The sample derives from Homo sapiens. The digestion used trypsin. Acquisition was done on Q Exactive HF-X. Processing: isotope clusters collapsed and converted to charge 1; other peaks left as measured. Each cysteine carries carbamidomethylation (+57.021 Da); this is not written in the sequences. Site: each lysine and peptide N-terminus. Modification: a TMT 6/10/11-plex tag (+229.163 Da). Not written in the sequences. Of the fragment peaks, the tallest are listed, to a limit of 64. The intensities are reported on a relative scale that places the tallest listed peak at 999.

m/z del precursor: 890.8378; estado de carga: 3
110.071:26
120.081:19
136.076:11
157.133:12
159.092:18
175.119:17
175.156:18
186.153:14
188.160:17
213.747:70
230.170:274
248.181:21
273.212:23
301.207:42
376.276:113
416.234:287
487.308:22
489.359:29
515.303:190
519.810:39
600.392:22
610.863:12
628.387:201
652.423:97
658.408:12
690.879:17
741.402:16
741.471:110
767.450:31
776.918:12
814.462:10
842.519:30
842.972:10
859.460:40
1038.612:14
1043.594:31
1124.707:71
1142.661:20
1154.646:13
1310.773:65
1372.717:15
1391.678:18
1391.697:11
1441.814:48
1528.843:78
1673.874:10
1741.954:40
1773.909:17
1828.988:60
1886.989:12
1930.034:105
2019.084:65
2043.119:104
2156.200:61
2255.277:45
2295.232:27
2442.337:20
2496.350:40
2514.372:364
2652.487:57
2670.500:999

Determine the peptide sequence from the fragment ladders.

Precursor at m/z 890.8378 and 3+, hence neutral mass 2669.492 Da.

y ladder, starting at 19.018 for water plus a proton, read from the C-terminus:
y1 376.276: +357.258 = K(+229.16)
y2 489.359: +113.083 = L/I
y3 652.423: +163.064 = Y
y4 767.450: +115.027 = D
y5 1124.707: +357.257 = K(+229.16)
y? 1310.773: +186.066 = maybe W, or A + D, or E + G; order not shown
y? 1441.814: +131.041 = M
y? 1528.843: +87.029 = S
y? 1741.954: +213.111 = maybe G + R, or N + V; order not shown
y? 1828.988: +87.034 = S
y? 1930.034: +101.046 = T
y? 2043.119: +113.085 = L/I
y? 2156.200: +113.081 = L/I
y? 2255.277: +99.077 = V
Spacing between the final y ion and MH+: 415.22 = maybe A + D, or E + G, after taking off the terminal +229.16; order not shown

From the N-terminus, the b series, with one proton (1.007) as its origin:
b1 301.207: +300.200 = A with the terminal +229.16
b2 416.234: +115.027 = D
b3 515.303: +99.069 = V
b4 628.387: +113.084 = L/I
b5 741.471: +113.084 = L/I
b6 842.519: +101.048 = T
b? 1043.594: +201.075 = maybe N + S; order not shown
b? 1142.661: +99.067 = V
b? 2019.084: +876.423 = a gap, left open
b? 2295.232: +276.148 = maybe L/I + Y; order not shown
From the final b ion to the whole peptide (MH+ minus water): 357.26 = K(+229.16)

b 1043.594 plus y 1741.954 differs from the neutral mass plus two protons by 114.04 = a gap consistent with N, or G + G

Reading, N- to C-terminus: ADVLLTS<gap 114.04>VSM<gap 186.066>KDYLK (unresolved stretches are given as masses). Leu and Ile weigh the same, so both are written L.

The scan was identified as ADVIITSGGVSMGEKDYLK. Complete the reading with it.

- GG: calculated 114.043, observed 114.04
- GE: calculated 186.064, observed 186.066
The peptide's calculated mass is 2669.492 Da.

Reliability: 0.99
Peak identities:
y1 +K: 376.276
y2 +L: 489.359
y3 +Y: 652.423
y4 +D: 767.450
y5 +K: 1124.707
y7 +GE: 1310.773
y8 +M: 1441.814
y9 +S: 1528.843
y10²⁺ +V: 814.462
y11²⁺ +G: 842.972
y12 +G: 1741.954
y13 +S: 1828.988
y14 +T: 1930.034
y15 +I: 2043.119
y16 +I: 2156.200
y17 +V: 2255.277
b1 +A: 301.207
b2 +D: 416.234
b3 +V: 515.303
b4 +I: 628.387
b5 +I: 741.471
b6 +T: 842.519
b9 +SGG: 1043.594
b10 +V: 1142.661
b16: 2019.084
b18 +YL: 2295.232
a1: 273.212
a3: 487.308
a4: 600.392
precursor: 2670.500
Y immonium: 136.076
whole tag: 230.170